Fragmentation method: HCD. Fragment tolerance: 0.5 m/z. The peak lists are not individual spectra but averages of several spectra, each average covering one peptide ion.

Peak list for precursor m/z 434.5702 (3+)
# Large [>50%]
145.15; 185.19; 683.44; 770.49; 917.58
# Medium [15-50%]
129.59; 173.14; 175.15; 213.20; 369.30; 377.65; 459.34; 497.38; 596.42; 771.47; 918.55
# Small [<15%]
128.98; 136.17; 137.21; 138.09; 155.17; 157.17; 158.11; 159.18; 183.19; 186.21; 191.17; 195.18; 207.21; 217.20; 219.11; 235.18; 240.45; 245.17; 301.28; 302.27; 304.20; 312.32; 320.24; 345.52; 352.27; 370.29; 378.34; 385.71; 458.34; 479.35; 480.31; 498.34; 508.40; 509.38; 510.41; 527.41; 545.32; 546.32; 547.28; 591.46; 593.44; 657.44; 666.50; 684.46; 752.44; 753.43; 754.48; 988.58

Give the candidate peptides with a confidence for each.
LVTAFSSVQGHR (99%)

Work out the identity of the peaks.
175.15 -> y1, 312.32 -> y2, 369.30 -> y3, 497.38 -> y4, 596.42 -> y5, 683.44 -> y6, 770.49 -> y7, 385.71 -> y7++, 917.58 -> y8, 459.34 -> y8++, 988.58 -> y9, 545.32 -> y10++, 213.20 -> b2, 352.27 -> y3-NH3, 479.35 -> y4-H2O, 480.31 -> y4-NH3, 752.44 -> y7-H2O, 753.43 -> y7-NH3, 195.18 -> b2-H2O, 458.34 -> b9-H2O++, 185.19 -> a2 or y3++, 370.29 -> y3 isotope, 498.34 -> y4 isotope, 684.46 -> y6 isotope, 754.48 -> y7-NH3 isotope, 771.47 -> y7 isotope, 918.55 -> y8 isotope

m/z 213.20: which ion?
m/z 213.20 is identified as b2, representing the first 2 residues (LV), charge 1+.